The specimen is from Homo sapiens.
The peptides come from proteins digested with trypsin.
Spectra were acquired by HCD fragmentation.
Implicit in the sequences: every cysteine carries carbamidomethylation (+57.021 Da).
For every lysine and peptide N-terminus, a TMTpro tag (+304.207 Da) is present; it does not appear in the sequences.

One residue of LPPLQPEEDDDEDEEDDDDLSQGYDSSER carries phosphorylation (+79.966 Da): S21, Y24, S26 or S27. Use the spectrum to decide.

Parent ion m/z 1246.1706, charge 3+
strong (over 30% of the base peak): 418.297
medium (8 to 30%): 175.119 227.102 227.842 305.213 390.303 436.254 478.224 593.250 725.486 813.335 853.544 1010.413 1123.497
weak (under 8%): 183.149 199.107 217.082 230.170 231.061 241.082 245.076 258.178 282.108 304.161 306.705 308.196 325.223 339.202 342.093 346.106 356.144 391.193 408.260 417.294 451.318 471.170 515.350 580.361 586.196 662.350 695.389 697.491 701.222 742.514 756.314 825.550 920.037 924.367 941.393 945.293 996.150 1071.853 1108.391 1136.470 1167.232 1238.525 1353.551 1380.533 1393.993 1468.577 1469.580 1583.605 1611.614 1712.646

The residue carrying it is S21: LPPLQPEEDDDEDEEDDDDLS[+79.9663]QGYDSSER. y6 at 756.314, y7 at 813.335 and y8 at 941.393 will fit S21 but will not fit Y24. Judged by y4 at 478.224, y5 at 593.250 and y7 at 813.335, the fit is to S21 and not to S26. The modification must be on S21, not on S27, to fit y4 at 478.224, y5 at 593.250 and y7 at 813.335.

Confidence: 0.99
Peaks accounted for: 418.297: b1; 436.254: int PPLQ; 478.224: y4; 853.544: b5; 813.335: y7; 390.303: a1; 593.250: y5; 1123.497: y10-H3PO4; 305.213: intact tag; 725.486: b4; 1010.413: y9-H3PO4; 175.119: y1; 227.102: int PE; 1238.525: y11-H3PO4; 391.193: y3; 756.314: y6; 1353.551: y12-H3PO4; 1583.605: y14-H3PO4; 199.107: int PE-CO; 586.196: int PEEDD; 471.170: int PEED; 515.350: b2; 941.393: y8; 356.144: int PEE; 245.076: int ED; 308.196: int PPL; 701.222: int PEEDDD; 1108.391: y9; 1469.580: y13-H3PO4 M+1; 1468.577: y13-H3PO4; 217.082: int SE; 697.491: a4; 304.161: y2; 231.061: int DD; 339.202: int PLQ; 1712.646: y15-H3PO4; 662.350: int PPLQPE; 924.367: y8-NH3; 825.550: a5